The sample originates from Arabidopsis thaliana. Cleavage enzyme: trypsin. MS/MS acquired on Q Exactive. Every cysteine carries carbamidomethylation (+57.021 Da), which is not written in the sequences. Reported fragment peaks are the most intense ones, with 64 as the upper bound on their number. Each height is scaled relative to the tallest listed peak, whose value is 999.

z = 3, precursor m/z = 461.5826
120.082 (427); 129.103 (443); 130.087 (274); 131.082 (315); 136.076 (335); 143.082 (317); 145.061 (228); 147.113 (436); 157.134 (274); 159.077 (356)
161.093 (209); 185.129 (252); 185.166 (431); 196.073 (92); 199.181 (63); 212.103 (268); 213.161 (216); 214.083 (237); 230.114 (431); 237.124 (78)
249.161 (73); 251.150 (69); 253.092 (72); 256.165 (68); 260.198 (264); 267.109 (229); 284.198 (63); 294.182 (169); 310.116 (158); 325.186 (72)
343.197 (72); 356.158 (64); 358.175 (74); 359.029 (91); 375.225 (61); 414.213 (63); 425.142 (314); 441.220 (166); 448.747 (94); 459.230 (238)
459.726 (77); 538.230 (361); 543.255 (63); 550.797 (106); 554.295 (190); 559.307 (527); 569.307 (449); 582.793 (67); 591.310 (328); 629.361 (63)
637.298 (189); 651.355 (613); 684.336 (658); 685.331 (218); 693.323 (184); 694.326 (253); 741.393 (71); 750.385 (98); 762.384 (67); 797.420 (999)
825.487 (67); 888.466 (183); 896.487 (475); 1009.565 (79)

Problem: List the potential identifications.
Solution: GSSAALVLDGHDLK
Confidence: very high

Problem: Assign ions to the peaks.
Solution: 147.113: y1; 260.198: y2; 375.225: y3; 569.307: y5; 684.336: y6; 797.420: y7; 896.487: y8; 448.747: y8(2+); 1009.565: y9; 145.061: b2; 129.103: y1-H2O; 130.087: y1-NH3; 214.083: b3-H2O; 356.158: b5-H2O; 212.103: int SAA-H2O; 230.114: int SAA; 256.165: int AAL; 284.198: int ALV; 310.116: int DGH; 343.197: int SAAL; 425.142: int DGHD